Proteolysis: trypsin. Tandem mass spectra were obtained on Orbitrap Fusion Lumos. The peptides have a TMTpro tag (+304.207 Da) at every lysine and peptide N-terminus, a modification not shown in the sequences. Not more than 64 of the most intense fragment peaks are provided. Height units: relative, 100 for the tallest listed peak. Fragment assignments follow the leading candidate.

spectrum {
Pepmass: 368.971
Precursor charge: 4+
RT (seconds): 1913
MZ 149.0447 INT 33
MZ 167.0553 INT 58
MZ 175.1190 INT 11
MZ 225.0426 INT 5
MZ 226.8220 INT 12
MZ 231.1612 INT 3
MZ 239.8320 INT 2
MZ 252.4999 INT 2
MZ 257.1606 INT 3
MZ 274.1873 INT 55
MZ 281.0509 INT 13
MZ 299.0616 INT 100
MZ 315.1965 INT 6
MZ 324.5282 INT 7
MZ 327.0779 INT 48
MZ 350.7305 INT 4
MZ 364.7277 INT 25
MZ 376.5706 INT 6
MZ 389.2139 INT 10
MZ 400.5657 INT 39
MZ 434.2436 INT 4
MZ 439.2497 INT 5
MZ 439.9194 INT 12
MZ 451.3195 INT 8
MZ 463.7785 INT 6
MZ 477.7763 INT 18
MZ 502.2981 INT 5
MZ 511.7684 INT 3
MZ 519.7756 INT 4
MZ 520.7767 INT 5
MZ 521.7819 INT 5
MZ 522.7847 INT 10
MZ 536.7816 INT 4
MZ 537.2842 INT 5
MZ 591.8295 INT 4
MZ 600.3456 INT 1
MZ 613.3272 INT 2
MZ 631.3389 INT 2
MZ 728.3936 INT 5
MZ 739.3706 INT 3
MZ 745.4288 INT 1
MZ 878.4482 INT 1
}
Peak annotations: 175.1190 [y1], 231.1612 [b1++], 257.1606 [y2-NH3], 274.1873 [y2], 324.5282 [b5+++], 364.7277 [b3-NH3++], 389.2139 [y3], 400.5657 [b7+++], 477.7763 [b5-NH3++], 502.2981 [y4], 591.8295 [b7-NH3++], 600.3456 [b7++], 613.3272 [y5-H2O], 631.3389 [y5], 728.3936 [y6]
Peptide: RQRPELDVR
Posterior probability: 0.99
Molecular formula: C56[13C]7H110N20[15N]2O18
Theoretical neutral mass: 1471.8544 Da
Share of listed intensity explained: 34%
Cleavages seen: 7 of 8
Measured neutral mass: 1471.855 Da
Stretches of unproven order: Q2-R3